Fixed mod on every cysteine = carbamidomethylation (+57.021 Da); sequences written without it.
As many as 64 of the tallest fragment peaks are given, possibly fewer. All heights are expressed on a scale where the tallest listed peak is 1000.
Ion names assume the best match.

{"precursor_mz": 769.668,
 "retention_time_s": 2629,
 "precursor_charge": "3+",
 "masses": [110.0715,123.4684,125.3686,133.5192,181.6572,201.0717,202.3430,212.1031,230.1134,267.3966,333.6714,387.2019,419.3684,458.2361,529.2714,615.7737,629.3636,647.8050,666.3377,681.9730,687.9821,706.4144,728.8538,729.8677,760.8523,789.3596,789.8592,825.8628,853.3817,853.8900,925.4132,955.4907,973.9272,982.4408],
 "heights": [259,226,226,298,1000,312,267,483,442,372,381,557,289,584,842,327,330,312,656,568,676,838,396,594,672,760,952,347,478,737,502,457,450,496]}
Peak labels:
m/z 387.2019: y3 +PDR
m/z 458.2361: y4 +A
m/z 529.2714: y5 +A
m/z 666.3377: y6 +H
m/z 333.6714: y6++
m/z 955.4907: y9 +AAF
m/z 647.8050: y12++ +SHD
m/z 760.8523: y14++ +PE
m/z 789.3596: y15++ +G
m/z 853.3817: y17++ +GA
m/z 925.4132: y19++ +GS
m/z 982.4408: y20++ +N
m/z 973.9272: y20-NH3++
m/z 212.1031: int(PN)
m/z 110.0715: immonium H
m/z 789.8592: y15++ isotope
m/z 853.8900: y17++ isotope
Peptide: MDPNGSGAGPESHDAAFHAAPDR
How sure: 0.99
Elemental formula: C95H139N31O35S
Explained intensity: 56%
Bond coverage: 11 of 22
From protein: 2-oxoglutarate oxidoreductase subunit KorA (korA, O53182)
Organism: Mycobacterium tuberculosis

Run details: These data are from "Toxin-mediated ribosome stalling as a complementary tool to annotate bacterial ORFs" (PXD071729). Sample: Mycobacterium tuberculosis H37Rv. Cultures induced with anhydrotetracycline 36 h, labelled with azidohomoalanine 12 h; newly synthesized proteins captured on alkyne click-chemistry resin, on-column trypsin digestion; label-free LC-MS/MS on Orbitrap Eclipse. The digesting enzyme was trypsin. The instrument was Orbitrap Eclipse.